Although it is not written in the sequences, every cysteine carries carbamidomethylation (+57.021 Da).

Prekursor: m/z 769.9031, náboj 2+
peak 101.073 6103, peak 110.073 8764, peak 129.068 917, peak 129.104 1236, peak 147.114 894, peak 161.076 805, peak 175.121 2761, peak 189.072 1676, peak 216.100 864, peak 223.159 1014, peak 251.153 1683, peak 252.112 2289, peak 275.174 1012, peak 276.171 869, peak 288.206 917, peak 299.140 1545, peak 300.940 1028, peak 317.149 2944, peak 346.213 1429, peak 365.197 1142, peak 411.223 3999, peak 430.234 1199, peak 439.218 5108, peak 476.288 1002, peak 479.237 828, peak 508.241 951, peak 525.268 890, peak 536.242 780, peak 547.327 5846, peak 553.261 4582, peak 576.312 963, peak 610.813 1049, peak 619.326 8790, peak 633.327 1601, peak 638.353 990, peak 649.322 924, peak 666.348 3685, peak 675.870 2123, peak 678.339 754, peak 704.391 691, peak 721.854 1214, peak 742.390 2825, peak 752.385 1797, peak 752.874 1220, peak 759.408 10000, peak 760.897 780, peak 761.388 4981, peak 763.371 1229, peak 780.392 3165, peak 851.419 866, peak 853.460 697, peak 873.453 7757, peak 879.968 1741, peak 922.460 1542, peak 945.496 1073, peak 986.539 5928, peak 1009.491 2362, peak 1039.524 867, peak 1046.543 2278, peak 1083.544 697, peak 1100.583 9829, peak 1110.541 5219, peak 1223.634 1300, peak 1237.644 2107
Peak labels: y1 +R = 175.121 | y2 +T = 276.171 | y4 +SI = 476.288 | y5 +A = 547.327 | y7 +PD = 759.408 | y8 +N = 873.453 | y9 +L = 986.539 | y10 +N = 1100.583 | y11 +H = 1237.644 | y11²⁺ = 619.326 | y12²⁺ +L = 675.870 | b2 +GM = 189.072 | b4 +LH = 439.218 | b5 +N = 553.261 | b6 +L = 666.348 | b7 +N = 780.392 | y11-NH3²⁺ = 610.813 | b6-NH3 = 649.322 | b7-NH3 = 763.371 | a2 = 161.076 | a4 = 411.223 | a5 = 525.268 | a6 = 638.353 | parent-H2O²⁺ = 760.897 | parent-NH3²⁺ = 761.388 | LH-CO internal = 223.159 | LH internal = 251.153 | HN internal = 252.112 | LHN internal = 365.197 | Imm-H = 110.073
Peptide: GMLHNLNPDASITR
P(correct): 0.99
Modified residues: none
Molecular formula: C64H107N21O21S
Theoretical neutral mass: 1537.7671 Da
Precursor mass error: +15.9 ppm
Explained intensity: 67%
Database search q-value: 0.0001
Protein: Tyrosine-protein phosphatase (RAK27_10995, A0AAW9K7F6)
Organism: Carnobacterium maltaromaticum
Precursor neutral mass: 1537.792 Da

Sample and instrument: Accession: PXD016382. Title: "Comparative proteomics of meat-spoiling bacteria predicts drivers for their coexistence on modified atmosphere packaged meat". Enzymatic digestion was performed using trypsin. Setup: Q Exactive HF-X, HCD.